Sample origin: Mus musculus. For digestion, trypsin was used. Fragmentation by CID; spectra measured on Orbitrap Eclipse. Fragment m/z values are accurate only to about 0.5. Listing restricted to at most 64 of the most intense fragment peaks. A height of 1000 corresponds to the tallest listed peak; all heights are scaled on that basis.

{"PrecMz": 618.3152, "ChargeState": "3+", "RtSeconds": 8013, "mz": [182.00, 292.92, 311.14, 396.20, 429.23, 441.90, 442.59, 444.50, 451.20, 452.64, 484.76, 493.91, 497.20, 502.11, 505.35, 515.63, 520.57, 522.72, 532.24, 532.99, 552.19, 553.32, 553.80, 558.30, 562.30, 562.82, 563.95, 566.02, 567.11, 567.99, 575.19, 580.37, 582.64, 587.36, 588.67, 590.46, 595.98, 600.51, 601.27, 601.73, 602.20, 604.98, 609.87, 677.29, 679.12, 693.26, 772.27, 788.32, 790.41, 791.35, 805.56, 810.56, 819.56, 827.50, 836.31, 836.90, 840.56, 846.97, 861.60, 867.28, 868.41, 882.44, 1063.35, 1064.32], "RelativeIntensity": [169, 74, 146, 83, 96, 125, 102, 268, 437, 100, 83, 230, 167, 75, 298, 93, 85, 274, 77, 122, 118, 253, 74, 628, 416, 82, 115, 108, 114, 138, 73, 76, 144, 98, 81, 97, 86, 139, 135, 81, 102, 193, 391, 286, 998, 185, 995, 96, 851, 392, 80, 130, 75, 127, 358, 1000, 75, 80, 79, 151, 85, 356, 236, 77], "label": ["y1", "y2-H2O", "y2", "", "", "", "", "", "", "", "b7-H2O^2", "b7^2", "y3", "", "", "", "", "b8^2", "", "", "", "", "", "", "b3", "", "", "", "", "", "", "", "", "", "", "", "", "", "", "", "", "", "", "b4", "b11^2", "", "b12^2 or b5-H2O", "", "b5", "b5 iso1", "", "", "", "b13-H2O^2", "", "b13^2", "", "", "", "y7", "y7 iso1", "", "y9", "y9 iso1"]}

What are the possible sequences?
(tmtpro)-ADADLPVGEALWEY
P(correct): 99%